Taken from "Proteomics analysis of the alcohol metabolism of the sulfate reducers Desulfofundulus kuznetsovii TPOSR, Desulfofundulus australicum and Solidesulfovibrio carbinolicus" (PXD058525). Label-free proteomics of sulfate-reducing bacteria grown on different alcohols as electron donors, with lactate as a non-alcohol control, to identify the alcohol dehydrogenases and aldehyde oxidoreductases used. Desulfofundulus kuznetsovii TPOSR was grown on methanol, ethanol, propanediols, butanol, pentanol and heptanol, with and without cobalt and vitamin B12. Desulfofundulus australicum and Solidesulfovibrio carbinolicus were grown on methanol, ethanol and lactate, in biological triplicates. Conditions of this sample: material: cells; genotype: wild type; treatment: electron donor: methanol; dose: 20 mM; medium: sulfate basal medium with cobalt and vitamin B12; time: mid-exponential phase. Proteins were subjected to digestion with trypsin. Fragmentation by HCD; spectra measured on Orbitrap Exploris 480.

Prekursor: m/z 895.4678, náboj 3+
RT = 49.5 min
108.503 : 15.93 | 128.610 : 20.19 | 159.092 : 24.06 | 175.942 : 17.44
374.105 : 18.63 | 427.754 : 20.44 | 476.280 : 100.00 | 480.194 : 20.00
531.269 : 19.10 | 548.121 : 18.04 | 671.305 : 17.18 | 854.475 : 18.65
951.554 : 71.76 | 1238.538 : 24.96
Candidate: YPWEIYRDDPLWVPPLIPMQR (prob. 60%); anything else (prob. 40%)
Measured neutral mass: 2683.382 Da
Annotation: 159.092 imm. W, 427.754 y7^2+, 476.280 y8^2+, 531.269 y4, 854.475 y7, 951.554 y8, 1238.538 b9